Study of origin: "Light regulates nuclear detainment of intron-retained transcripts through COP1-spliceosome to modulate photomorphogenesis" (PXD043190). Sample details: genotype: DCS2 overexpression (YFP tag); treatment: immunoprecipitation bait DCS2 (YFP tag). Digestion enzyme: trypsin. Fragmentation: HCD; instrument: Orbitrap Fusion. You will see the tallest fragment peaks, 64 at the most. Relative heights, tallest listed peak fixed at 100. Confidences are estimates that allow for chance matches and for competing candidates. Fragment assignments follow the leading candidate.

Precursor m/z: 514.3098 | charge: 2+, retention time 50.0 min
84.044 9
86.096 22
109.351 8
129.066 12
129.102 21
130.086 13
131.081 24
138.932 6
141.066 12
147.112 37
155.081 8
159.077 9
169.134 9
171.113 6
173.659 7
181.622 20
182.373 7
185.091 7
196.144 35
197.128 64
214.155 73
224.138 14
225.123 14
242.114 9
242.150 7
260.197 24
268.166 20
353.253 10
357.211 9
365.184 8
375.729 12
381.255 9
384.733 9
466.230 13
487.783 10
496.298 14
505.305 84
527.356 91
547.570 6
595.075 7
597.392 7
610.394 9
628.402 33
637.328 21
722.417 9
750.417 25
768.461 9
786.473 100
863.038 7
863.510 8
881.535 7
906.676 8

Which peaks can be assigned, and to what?
m/z 147.11: y1
m/z 260.20: y2
m/z 527.36: y5
m/z 628.40: y6
m/z 786.47: y8
m/z 242.15: b2
m/z 129.10: y1-18
m/z 130.09: y1-17
m/z 610.39: y6-18
m/z 768.46: y8-18
m/z 384.73: y8-18^2
m/z 224.14: b2-18
m/z 225.12: b2-17
m/z 637.33: b7-18
m/z 750.42: b8-18
m/z 214.16: a2
m/z 505.31: parent-18^2
m/z 131.08: int. GT-28
m/z 141.07: int. GT-18
m/z 155.08: int. PG
m/z 159.08: int. GT
m/z 171.11: int. IG
m/z 268.17: int. PGL
m/z 84.04: immonium Q-17
m/z 86.10: immonium L/I

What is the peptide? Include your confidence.
QIGTTPGLLK [firm]

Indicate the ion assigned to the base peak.
The peak at m/z 786.473 comes from y8, that is, the last 8 residues (GTTPGLLK), charge 1+.

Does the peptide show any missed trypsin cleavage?
Missed sites: 0.

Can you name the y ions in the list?
y1, y2, y5, y6 and y8.